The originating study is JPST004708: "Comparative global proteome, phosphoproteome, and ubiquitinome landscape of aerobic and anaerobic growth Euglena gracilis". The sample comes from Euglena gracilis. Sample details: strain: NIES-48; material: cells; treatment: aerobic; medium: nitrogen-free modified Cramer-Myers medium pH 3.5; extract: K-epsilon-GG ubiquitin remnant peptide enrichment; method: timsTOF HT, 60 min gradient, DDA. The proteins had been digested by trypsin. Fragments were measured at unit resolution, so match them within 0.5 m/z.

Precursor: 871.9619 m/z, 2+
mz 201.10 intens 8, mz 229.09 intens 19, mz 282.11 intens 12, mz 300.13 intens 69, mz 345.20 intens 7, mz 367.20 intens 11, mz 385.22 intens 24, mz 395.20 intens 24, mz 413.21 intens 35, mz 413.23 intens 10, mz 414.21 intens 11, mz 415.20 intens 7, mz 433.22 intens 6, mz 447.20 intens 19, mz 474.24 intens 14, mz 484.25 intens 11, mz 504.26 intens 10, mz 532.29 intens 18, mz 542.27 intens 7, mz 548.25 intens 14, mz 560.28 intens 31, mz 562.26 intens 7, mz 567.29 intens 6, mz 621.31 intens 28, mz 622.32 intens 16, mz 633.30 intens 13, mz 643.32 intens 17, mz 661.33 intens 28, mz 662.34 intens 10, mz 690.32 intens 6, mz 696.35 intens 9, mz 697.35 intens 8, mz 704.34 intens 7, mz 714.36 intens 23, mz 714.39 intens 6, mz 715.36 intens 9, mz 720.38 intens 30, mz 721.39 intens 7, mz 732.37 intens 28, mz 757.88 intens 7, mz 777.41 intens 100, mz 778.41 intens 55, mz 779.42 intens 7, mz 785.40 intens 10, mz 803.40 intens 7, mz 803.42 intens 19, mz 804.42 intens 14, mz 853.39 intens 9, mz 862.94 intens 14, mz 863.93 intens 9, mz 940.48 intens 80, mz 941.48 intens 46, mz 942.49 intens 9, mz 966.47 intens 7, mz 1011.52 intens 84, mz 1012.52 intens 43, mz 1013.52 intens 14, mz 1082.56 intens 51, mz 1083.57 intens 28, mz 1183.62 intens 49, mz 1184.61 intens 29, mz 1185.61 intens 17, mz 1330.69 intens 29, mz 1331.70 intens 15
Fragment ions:
  777.41 y7
  1011.52 y9
  940.48 y8
  300.13 b3
  778.41 y7 13C
  1082.56 y10
  1183.62 y11
  941.48 y8 13C
  1012.52 y9 13C
  413.21 b4
  560.28 b5
  720.38 y6
  1330.69 y12
  1184.61 y11 13C
  732.37 b7
  1083.57 y10 13C
  621.31 y5
  661.33 b6
  395.20 b4-H2O
  385.22 a4
  714.36 b7-H2O
  803.42 b8
  229.09 b2
  532.29 a5
  643.32 b6-H2O
  1331.70 y12 13C
  862.94 precursor-H2O²⁺
  474.24 y4
  633.30 a6
  282.11 b3-H2O
  785.40 b8-H2O
  662.34 b6 13C
  201.10 a2
  966.47 b9
  542.27 b5-H2O
  721.39 y6 13C
  345.20 y3
  704.34 a7
  757.88 y14²⁺
Rank 1: EVAIFTAAYGVFEVAR, firm, 99%
Modified residues: none
Precursor mass error: +3.1 ppm
Intensity explained: 82%
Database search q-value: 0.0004
Order taken from the database: E1-V2, V14-R16